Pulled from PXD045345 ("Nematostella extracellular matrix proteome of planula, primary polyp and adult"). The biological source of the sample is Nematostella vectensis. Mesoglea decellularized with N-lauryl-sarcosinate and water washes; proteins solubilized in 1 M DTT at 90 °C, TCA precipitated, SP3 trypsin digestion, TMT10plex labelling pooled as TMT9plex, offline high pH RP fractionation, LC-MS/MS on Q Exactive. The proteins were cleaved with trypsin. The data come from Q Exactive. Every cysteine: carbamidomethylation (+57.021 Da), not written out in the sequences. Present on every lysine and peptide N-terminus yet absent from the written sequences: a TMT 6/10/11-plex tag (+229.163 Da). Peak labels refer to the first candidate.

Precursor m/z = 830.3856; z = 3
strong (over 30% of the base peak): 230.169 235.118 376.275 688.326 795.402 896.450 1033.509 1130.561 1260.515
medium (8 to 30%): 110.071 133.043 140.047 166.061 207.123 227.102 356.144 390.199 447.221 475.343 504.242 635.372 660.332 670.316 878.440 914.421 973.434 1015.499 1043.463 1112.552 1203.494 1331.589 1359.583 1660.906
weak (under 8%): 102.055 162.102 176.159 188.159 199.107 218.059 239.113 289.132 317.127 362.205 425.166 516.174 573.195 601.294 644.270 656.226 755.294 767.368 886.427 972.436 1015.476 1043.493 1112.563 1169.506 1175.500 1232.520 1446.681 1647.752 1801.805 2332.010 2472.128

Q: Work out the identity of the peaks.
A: y1 +K 376.275, y2 +V 475.343, y3 +C 635.372, y4 +C 795.402, y5 +T 896.450, y6 +H 1033.509, y7 +P 1130.561, y10 +CGV 1446.681, y13 +PEE 1801.805, b1 +C 390.199, b2 +G 447.221, b3 +G 504.242, b4 +P 601.294, b5 +S 688.326, b7 +PE 914.421, b8 +E 1043.463, b9 +C 1203.494, b10 +G 1260.515, b11 +V 1359.583, y5-H2O 878.440, y6-H2O 1015.499, y7-H2O 1112.552, b5-H2O 670.316, b6-H2O 767.368, a1 362.205, a5 660.332, a7 886.427, a9 1175.500, a10 1232.520, a11 1331.589, int PE-CO 199.107, int PH-CO 207.123, int CG 218.059, int PE 227.102, int PH 235.118, int HT 239.113, int CGV 317.127, int PEE 356.144, int PEEC 516.174, int PEECG 573.195, int PHTCC 656.226, int PHTCCV 755.294, imm(E) 102.055, imm(H) 110.071, imm(C(cam)) 133.043, whole tag 230.169

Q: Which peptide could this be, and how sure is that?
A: CGGPSPEECGVPHTCCVK (very high, 99%)

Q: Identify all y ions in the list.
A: y1, y2, y3, y4, y5, y6, y7, y10 and y13.

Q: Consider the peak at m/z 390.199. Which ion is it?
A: Peak m/z 390.199 -> b1: the first residue (C), charge 1+.

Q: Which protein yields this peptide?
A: Tetraspanin (NEMVEDRAFT_v1g106390, A7S6C1), residues 167 to 184.